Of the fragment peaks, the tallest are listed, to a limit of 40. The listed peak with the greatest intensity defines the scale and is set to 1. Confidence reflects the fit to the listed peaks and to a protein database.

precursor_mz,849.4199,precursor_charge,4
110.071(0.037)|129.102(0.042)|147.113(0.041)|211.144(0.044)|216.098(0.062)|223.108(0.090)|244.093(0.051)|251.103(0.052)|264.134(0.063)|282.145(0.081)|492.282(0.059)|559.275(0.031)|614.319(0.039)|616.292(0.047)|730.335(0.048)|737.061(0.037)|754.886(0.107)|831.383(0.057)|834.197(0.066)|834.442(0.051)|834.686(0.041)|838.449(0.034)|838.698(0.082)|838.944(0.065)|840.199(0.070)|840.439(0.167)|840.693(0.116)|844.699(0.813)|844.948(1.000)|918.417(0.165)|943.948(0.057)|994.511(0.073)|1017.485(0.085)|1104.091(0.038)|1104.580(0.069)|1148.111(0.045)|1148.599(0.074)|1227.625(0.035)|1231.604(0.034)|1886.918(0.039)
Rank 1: SQDGGEFTSTGLALASHQVPPSPLVSTNGPGEEK
Probability correct: 90%
Elemental formula: C145H228N40O54
Calculated mass: 3393.6325 Da
Matched intensity: 26%
Backbone bonds with an ion: 10 of 33
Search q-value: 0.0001
Protein: Homer protein homolog 3 (Homer3, Q99JP6)
Protein positions: 120-153
Measured neutral mass: 3393.650 Da
Stretches of unproven order: S1-Q2, D3-V19, P20-S22, P23-L24, P30-E33
Marked peaks:
mz,ion
918.42,y9
754.89,y15(2+)
1017.49,y10
282.15,int PPS
264.13,int PPS-18
216.10,b2
492.28,int PPSPL
831.38,y8
943.95,b19(2+)
244.09,int GGE
730.34,y7
616.29,y6
129.10,y1-18
147.11,y1
614.32,y12(2+)
110.07,imm(H)
1227.63,y12
559.28,y5

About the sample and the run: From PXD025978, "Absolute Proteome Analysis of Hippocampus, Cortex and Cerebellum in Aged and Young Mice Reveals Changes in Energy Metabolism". The sample was sourced from Mus musculus. Experimental condition: strain: C57BL/10J; extract: SDS lysate, MED FASP LysC and trypsin digest. Proteins were cut into peptides with trypsin. Instrument = Q Exactive HF; fragmentation = HCD.